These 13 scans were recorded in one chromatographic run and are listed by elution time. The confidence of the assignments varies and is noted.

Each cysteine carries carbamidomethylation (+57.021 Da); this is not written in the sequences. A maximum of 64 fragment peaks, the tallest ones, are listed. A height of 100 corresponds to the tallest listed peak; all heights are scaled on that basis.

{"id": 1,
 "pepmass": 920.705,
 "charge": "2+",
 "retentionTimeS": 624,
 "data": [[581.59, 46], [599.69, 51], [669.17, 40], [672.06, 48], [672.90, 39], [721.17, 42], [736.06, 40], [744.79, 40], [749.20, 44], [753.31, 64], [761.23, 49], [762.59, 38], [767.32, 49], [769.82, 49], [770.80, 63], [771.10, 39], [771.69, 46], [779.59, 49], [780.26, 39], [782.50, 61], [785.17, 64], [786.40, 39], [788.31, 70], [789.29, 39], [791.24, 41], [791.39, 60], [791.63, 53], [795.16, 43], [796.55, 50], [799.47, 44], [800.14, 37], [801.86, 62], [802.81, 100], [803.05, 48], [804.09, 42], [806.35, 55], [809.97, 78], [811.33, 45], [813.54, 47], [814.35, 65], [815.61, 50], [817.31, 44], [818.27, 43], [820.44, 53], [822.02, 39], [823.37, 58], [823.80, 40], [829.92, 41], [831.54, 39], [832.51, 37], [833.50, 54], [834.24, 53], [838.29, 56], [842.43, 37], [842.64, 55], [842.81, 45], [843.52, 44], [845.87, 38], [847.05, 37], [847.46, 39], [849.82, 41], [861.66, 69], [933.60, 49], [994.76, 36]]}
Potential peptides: unassigned

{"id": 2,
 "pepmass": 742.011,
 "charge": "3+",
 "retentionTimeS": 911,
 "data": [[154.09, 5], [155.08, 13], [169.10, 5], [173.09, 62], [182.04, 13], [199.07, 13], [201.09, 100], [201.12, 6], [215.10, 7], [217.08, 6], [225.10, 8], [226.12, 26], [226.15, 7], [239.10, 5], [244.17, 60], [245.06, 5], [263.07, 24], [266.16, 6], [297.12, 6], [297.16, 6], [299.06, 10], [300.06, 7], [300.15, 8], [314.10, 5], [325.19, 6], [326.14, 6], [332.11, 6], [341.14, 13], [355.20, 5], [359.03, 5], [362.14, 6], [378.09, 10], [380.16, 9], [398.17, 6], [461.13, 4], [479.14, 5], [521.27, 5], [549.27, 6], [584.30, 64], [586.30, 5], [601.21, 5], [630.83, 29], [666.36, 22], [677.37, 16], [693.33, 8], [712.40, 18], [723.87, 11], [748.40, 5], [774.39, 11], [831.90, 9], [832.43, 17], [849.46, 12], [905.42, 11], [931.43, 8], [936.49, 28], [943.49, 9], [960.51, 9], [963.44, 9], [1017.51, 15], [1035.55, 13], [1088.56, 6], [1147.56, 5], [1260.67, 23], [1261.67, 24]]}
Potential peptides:
1) AEVDM(+15.99)DTDAPQVSHKPGGEPK (0.99)
Modified residues: oxidation on M5
Interpreted peaks:
155.08 → int. PG
169.10 → int. AP
173.09 → a2
199.07 → int. DT-H2O
201.09 → b2
215.10 → int. VD
217.08 → int. DT
225.10 → int. SH
226.12 → int. PQ
226.15 → y2-H2O
244.17 → y2
263.07 → int. DM(+15.99)
266.16 → int. HK
297.16 → int. APQ
300.15 → b3
314.10 → int. DTD-H2O
325.19 → int. PQV
332.11 → int. DTD
341.14 → int. PGGE
355.20 → y3-H2O
362.14 → int. VDM(+15.99)
378.09 → int. DM(+15.99)D
479.14 → int. DM(+15.99)DT
549.27 → int. PQVSH
584.30 → y6
630.83 → y12^2
666.36 → y13^2
677.37 → int. PQVSHK
712.40 → y7
723.87 → y14^2
774.39 → y15^2
831.90 → y16^2
832.43 → y8-NH3
849.46 → y8
905.42 → y17^2
936.49 → y9
1035.55 → y10
1260.67 → y12
1261.67 → y12+i

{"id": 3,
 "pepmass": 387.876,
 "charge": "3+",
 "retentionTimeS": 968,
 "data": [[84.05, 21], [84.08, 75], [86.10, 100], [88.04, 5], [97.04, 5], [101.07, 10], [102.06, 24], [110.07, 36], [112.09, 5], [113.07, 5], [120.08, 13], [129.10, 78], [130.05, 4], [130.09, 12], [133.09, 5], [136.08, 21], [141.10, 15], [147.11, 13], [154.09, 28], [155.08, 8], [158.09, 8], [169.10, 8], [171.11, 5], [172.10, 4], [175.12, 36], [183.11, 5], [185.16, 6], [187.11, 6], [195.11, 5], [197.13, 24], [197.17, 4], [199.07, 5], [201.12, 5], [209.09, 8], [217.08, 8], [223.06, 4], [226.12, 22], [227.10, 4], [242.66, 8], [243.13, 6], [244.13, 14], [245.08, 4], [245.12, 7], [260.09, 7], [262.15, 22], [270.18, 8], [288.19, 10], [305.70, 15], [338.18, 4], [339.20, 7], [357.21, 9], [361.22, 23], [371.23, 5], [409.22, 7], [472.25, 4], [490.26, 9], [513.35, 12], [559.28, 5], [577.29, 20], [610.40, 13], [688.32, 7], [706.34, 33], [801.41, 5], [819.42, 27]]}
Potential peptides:
1) VDKLESEVSR (0.99)
Modified residues: none
Interpreted peaks:
84.05 → imm. E-H2O
84.08 → imm. K-NH3
86.10 → imm. L/I
88.04 → imm. D
102.06 → imm. E
112.09 → imm. R-NH3
158.09 → y1-NH3
175.12 → y1
187.11 → a2
245.12 → y2-NH3
262.15 → y2
357.21 → int. DKL
361.22 → y3
371.23 → int. KLE
472.25 → y4-H2O
490.26 → y4
559.28 → y5-H2O
577.29 → y5
688.32 → y6-H2O
706.34 → y6
819.42 → y7

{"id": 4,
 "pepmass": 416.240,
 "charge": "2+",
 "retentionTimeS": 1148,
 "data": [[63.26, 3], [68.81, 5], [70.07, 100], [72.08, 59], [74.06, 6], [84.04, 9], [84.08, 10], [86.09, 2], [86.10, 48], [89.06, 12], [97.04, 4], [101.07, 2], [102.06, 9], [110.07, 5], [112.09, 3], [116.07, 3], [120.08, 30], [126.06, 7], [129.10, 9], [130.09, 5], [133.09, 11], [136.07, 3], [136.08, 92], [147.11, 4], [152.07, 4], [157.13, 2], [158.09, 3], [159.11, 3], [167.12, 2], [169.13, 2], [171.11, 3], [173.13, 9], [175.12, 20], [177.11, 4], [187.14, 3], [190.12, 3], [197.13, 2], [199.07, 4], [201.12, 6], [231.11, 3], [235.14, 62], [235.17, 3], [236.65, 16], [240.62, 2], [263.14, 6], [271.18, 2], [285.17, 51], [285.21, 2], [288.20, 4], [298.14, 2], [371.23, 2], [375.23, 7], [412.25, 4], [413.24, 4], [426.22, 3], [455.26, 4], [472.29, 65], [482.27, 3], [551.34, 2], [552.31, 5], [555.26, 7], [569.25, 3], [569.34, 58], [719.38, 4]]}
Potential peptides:
1) YVPPSLR (0.99)
Modified residues: none
Interpreted peaks:
70.07 → imm. P
72.08 → imm. V
86.10 → imm. L/I
112.09 → imm. R-NH3
136.08 → imm. Y
158.09 → y1-NH3
169.13 → int. VP-CO
173.13 → int. SL-CO
175.12 → y1
197.13 → int. VP
201.12 → int. SL
235.14 → a2
236.65 → y4^2
263.14 → b2
271.18 → y2-NH3
285.17 → y5^2
288.20 → y2
375.23 → y3
455.26 → y4-NH3
472.29 → y4
551.34 → y5-H2O
552.31 → y5-NH3
569.34 → y5

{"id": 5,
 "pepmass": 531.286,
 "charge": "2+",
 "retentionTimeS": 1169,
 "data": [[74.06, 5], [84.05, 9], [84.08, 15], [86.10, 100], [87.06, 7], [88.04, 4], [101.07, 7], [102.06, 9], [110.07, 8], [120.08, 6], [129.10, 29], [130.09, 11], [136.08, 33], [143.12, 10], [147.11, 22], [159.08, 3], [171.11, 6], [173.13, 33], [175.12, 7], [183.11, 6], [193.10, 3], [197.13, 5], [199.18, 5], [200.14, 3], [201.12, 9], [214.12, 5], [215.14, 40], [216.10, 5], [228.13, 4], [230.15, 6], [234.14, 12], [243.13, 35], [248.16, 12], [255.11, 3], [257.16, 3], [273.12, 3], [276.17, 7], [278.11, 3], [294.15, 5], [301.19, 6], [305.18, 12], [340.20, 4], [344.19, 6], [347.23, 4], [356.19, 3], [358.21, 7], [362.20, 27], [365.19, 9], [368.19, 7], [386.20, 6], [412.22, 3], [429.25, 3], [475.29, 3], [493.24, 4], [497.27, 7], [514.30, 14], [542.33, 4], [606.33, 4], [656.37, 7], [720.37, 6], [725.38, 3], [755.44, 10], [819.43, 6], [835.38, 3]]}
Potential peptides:
1) LEVNLQAM(+15.99)K (0.99)
Modified residues: oxidation on M8
Interpreted peaks:
84.05 → imm. E-H2O
84.08 → imm. K-NH3
86.10 → imm. L/I
87.06 → imm. N
101.07 → imm. Q
102.06 → imm. E
129.10 → y1-H2O
130.09 → y1-NH3
147.11 → y1
215.14 → a2
230.15 → y2-CH4SO
243.13 → b2
294.15 → y2
301.19 → y3-CH4SO
356.19 → int. NLQ
365.19 → y3
429.25 → y4-CH4SO
493.24 → y4
542.33 → y5-CH4SO
606.33 → y5
656.37 → y6-CH4SO
720.37 → y6
755.44 → y7-CH4SO
819.43 → y7

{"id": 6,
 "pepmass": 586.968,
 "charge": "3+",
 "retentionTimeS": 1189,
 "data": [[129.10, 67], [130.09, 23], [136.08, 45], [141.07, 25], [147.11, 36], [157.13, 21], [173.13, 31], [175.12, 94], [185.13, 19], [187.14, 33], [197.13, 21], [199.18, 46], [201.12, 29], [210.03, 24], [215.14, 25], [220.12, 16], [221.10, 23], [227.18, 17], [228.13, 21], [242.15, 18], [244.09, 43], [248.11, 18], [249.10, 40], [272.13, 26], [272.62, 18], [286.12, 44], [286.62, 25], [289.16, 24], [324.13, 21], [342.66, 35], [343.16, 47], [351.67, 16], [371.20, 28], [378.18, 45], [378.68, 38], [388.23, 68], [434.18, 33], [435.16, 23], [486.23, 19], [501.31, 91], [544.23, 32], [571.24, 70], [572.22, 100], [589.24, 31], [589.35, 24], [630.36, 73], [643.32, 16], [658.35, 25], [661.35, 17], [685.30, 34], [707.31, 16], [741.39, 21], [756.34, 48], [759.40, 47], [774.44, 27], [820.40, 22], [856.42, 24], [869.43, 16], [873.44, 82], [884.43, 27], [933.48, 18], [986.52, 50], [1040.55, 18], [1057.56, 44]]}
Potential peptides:
1) QHADHLALNEEIVNR (0.99)
Modified residues: none
Interpreted peaks:
157.13 → int. LA-CO
175.12 → y1
185.13 → int. LA
228.13 → int. LN
244.09 → int. NE
248.11 → b2-H2O
249.10 → b2-NH3
286.12 → b5-H2O^2
286.62 → b5-NH3^2
289.16 → y2
324.13 → int. HAD
342.66 → b6-H2O^2
343.16 → b6-NH3^2
351.67 → b6^2
371.20 → y6-H2O^2
378.18 → b7-H2O^2
378.68 → b7-NH3^2
388.23 → y3
434.18 → b4-H2O
435.16 → b4-NH3
501.31 → y4
571.24 → b5-H2O
572.22 → b5-NH3
630.36 → y5
685.30 → b6-NH3
741.39 → y6-H2O
756.34 → b7-NH3
759.40 → y6
856.42 → y7-NH3
869.43 → b8-NH3
873.44 → y7
986.52 → y8
1057.56 → y9

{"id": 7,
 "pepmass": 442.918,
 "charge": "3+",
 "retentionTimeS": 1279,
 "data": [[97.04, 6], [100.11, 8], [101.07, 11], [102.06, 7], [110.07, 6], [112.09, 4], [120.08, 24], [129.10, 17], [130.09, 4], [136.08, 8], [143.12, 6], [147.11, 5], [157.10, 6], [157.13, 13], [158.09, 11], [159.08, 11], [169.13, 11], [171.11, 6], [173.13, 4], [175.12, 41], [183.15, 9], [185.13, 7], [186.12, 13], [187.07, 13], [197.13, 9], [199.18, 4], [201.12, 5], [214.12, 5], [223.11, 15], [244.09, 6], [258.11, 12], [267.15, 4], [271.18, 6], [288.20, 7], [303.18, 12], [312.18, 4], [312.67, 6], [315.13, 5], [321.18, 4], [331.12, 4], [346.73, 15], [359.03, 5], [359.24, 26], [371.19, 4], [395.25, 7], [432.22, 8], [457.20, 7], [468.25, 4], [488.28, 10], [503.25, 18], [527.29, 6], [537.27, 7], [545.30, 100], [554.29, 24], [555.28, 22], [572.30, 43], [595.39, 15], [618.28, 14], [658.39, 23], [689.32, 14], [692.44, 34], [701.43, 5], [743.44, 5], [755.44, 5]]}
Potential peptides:
1) KLENSPLGEALR (0.99)
Modified residues: none
Interpreted peaks:
102.06 → imm. E
112.09 → imm. R-NH3
143.12 → int. LG-CO
157.13 → int. AL-CO
158.09 → y1-NH3
159.08 → int. GE-CO
171.11 → int. LG
175.12 → y1
185.13 → int. AL
187.07 → int. GE
244.09 → int. EN
258.11 → int. GEA
271.18 → y2-NH3
288.20 → y2
321.18 → y6-NH3^2
331.12 → int. ENS
359.24 → y3
371.19 → int. LGEA
468.25 → b4-NH3
488.28 → y4
527.29 → y5-H2O
545.30 → y5
554.29 → b5-H2O
555.28 → b5-NH3
572.30 → b5
658.39 → y6
755.44 → y7

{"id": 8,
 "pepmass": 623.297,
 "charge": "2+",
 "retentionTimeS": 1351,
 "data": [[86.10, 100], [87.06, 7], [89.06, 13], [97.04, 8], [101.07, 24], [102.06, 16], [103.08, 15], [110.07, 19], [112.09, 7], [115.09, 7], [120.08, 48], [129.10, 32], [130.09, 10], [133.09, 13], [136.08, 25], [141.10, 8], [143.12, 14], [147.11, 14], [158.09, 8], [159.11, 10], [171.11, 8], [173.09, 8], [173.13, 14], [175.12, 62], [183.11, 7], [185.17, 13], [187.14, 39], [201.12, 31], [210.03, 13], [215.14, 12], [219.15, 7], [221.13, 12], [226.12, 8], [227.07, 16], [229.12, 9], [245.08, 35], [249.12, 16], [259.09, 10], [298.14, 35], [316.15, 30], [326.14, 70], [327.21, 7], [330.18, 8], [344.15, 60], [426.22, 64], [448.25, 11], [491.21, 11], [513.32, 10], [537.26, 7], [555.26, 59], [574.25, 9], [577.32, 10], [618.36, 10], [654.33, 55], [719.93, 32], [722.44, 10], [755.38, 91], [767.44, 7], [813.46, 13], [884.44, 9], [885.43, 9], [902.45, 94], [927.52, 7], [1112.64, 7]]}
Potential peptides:
1) VEDFQQHSQK (0.85)
Modified residues: none
Interpreted peaks:
101.07 → imm. Q
102.06 → imm. E
110.07 → imm. H
120.08 → imm. F
129.10 → y1-H2O
130.09 → y1-NH3
147.11 → y1
201.12 → a2
229.12 → b2
316.15 → a3
326.14 → b3-H2O
344.15 → b3
491.21 → b4
755.38 → y6
884.44 → y7-H2O
902.45 → y7

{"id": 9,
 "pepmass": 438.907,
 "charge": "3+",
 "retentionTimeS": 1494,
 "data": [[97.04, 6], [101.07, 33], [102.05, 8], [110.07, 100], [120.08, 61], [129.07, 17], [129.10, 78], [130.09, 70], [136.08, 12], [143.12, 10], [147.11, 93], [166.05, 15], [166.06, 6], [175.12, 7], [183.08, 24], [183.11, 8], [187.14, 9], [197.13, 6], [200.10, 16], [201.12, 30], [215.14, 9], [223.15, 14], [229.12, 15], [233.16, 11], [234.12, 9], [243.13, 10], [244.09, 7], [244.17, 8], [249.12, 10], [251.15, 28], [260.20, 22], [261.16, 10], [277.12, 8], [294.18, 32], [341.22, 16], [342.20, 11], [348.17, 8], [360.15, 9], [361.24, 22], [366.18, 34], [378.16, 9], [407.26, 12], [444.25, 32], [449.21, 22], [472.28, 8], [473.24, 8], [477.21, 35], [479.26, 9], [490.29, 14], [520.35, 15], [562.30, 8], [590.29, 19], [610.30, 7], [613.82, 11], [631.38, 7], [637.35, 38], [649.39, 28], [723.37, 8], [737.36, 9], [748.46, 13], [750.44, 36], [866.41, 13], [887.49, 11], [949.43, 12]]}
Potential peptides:
1) AQDLHLFETLK (0.99)
Modified residues: none
Interpreted peaks:
101.07 → imm. Q
102.05 → imm. E
110.07 → imm. H
120.08 → imm. F
129.10 → y1-H2O
130.09 → y1-NH3
147.11 → y1
183.08 → b2-NH3
187.14 → int. TL-CO
197.13 → int. TL-H2O
200.10 → b2
201.12 → int. DL-CO
215.14 → int. TL
223.15 → int. LH-CO
229.12 → int. DL
233.16 → int. LF-CO
244.09 → int. QD
249.12 → int. FE-CO
251.15 → int. LH
260.20 → y2
261.16 → int. LF
277.12 → int. FE
360.15 → int. FET-H2O
361.24 → y3
366.18 → int. DLH
378.16 → int. FET
444.25 → y7^2
472.28 → y4-H2O
479.26 → int. DLHL
490.29 → y4
613.82 → y10-NH3^2
637.35 → y5
750.44 → y6

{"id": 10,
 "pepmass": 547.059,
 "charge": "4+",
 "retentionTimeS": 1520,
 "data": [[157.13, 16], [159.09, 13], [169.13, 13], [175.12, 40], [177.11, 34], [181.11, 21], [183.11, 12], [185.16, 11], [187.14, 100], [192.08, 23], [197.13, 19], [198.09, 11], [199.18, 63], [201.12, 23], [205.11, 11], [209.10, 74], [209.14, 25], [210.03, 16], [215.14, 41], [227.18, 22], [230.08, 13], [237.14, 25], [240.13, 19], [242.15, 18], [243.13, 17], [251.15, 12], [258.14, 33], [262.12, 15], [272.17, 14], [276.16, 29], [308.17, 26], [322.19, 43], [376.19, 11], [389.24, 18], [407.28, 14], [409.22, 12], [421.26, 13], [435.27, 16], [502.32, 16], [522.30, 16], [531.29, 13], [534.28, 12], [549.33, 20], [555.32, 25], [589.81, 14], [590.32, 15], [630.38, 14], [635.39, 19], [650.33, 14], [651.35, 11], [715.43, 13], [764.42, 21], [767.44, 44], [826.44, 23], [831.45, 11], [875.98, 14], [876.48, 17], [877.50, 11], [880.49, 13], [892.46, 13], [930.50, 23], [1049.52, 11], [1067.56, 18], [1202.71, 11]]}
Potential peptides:
1) LLAHVTLELQHYHQLLEK (0.99)
Modified residues: none
Interpreted peaks:
199.18 → a2
227.18 → b2
258.14 → y2-H2O
276.16 → y2
308.17 → int. AHV
322.19 → int. LAH
389.24 → y3
407.28 → a4
409.22 → int. AHVT
421.26 → int. LAHV
435.27 → b4
502.32 → y4
534.28 → y8^2
589.81 → y9-NH3^2
630.38 → y5
635.39 → b6
767.44 → y6
826.44 → y13^2
875.98 → y14^2
876.48 → y14^2+i
930.50 → y7
1067.56 → y8

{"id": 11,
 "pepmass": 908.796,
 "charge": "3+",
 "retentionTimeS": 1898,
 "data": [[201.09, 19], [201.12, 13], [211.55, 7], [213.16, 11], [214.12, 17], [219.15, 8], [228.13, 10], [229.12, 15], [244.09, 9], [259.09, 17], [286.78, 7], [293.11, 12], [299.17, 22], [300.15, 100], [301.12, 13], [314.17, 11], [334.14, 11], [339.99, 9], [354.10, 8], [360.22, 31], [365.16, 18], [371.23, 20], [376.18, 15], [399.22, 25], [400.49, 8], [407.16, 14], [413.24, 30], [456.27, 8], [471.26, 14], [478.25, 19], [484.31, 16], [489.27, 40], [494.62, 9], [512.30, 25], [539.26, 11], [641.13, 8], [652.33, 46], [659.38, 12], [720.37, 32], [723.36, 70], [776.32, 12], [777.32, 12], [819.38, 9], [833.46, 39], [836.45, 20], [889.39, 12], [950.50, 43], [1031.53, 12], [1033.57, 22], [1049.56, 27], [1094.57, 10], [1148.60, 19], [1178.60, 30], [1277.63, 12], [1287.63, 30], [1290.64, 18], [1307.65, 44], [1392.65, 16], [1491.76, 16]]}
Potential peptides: not identified

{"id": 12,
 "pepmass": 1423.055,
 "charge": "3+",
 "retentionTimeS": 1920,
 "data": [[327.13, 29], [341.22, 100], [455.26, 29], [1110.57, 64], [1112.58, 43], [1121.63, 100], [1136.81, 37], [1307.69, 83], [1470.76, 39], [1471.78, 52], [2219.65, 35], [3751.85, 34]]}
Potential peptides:
1) TTEIIHSTLNPTWDQTIIFDEVEIYGEPQTVLQNPPK (0.60)
Interpreted peaks:
341.22 → y3
455.26 → y4
1110.57 → b10
1121.63 → y10
1307.69 → y12
1470.76 → y13

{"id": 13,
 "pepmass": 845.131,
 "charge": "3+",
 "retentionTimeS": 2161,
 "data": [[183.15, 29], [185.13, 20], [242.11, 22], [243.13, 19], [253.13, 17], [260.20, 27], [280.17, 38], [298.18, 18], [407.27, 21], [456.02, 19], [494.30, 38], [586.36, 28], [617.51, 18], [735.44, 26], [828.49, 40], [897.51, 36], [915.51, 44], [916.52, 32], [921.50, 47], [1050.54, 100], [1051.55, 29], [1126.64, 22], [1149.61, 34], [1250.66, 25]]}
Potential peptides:
1) KTATALLESPLSATVEDALQSFLK (0.90)
Modified residues: none
Interpreted peaks:
185.13 → int. AL
243.13 → int. LE
260.20 → y2
280.17 → int. SPL-H2O
298.18 → int. SPL
407.27 → y3
494.30 → y4
586.36 → b6
735.44 → y6
828.49 → b8
897.51 → b9-H2O
915.51 → b9
921.50 → y8
1050.54 → y9
1149.61 → y10
1250.66 → y11

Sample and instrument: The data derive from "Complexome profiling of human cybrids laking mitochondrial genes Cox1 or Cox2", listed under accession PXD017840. Organism: Homo sapiens. Sample conditions: run type: fraction series; strain: 143B osteosarcoma-derived cybrid; genotype: lacking mitochondrial MT-CO2 (Cox2); extract: blue-native gel slice, in-gel tryptic digest; fraction: 37. Protein digestion was performed with trypsin. Note that the data were acquired on Q Exactive with HCD fragmentation.